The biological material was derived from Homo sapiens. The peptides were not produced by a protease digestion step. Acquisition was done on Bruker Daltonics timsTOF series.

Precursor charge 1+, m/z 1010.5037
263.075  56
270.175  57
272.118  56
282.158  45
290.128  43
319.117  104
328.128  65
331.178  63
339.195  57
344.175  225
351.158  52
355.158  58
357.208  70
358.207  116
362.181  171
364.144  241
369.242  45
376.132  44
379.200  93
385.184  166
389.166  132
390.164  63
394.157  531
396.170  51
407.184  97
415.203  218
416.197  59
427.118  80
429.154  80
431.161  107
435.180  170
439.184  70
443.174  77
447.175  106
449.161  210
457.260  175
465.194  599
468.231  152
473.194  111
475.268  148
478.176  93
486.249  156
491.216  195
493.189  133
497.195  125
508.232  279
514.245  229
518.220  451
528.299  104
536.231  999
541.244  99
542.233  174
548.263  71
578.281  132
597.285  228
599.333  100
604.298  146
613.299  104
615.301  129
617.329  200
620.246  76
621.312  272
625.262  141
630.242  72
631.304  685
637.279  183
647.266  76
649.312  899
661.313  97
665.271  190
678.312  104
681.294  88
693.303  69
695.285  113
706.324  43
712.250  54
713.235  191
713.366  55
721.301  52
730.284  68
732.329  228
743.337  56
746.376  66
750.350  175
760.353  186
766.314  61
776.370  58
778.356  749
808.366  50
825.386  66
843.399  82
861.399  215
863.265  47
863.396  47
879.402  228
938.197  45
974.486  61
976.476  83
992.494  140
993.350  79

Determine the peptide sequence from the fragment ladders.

Taking the precursor at m/z 1010.5037 with its charge of 1+, we get a neutral mass of 1009.496 Da.

y ions, from the C-terminus, starting at water plus a proton (19.018):
y? 362.181: +343.163 = a gap, not read here
y? 475.268: +113.087 = L/I
y? 746.376: +271.108 = a gap, not read here
Remainder from the last y ion to MH+: 264.13 = a gap that could be T + Y

Starting from a proton (1.007), the b series reads from the N-terminus:
b? 394.157: +393.150 = a gap, not read here
b? 465.194: +71.037 = A
b? 536.231: +71.037 = A
b? 649.312: +113.081 = L/I
b? 778.356: +129.044 = E
b? 879.402: +101.046 = T
Last b -> MH+ - H2O (whole peptide): 113.09 = L/I

Given the precursor mass, the b ion at 394.157 and the y ion at 746.376 break bonds that are 129.02 apart: E

These steps get as far as <gap 264.13>EAALETL, leaving the gaps open. Leu and Ile weigh the same, so both are written L.

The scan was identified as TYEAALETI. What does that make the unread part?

264.13 = TY (calculated 264.111)
The whole peptide comes to 1009.497 Da, against 1009.496 measured.

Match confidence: 99%
Fragment annotation: 272.118 EAA internal | 344.175 y(3)-H2O | 362.181 y(3) | 364.144 YEA internal | 394.157 b(3) | 435.180 YEAA internal | 447.175 b(4)-H2O | 457.260 y(4)-H2O | 465.194 b(4) | 475.268 y(4) | 508.232 a(5) | 518.220 b(5)-H2O | 528.299 y(5)-H2O | 536.231 b(5) | 599.333 y(6)-H2O | 621.312 a(6) | 631.304 b(6)-H2O | 649.312 b(6) | 746.376 y(7) | 750.350 a(7) | 760.353 b(7)-H2O | 778.356 b(7) | 861.399 b(8)-H2O | 879.402 b(8) | 992.494 parent-H2O